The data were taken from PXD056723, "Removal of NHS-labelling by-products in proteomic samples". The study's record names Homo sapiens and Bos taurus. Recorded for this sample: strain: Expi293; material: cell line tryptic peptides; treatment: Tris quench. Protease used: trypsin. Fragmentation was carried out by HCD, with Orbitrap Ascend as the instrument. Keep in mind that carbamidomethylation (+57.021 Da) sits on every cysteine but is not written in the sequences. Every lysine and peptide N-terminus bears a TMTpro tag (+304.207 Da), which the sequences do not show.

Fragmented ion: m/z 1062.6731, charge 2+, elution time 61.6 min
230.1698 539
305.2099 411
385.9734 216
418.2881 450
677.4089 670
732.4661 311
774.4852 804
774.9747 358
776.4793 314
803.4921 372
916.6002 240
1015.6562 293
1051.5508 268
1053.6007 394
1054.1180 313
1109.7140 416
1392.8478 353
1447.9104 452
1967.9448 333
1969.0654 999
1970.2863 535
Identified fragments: 677.4089: y3 | 1109.7140: y4 | 732.4661: b4 | 803.4921: b5 | 1015.6562: b7
Proposed sequence: LSNLALVKPEK
Match confidence: highly likely
Modifications: only the fixed ones; Share of listed intensity explained: 23%; Backbone bonds with an ion: 4 of 10; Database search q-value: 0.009; Observed mass: 2123.332 Da; Stretches of unproven order: L1-L4, L6-V7, P9-K11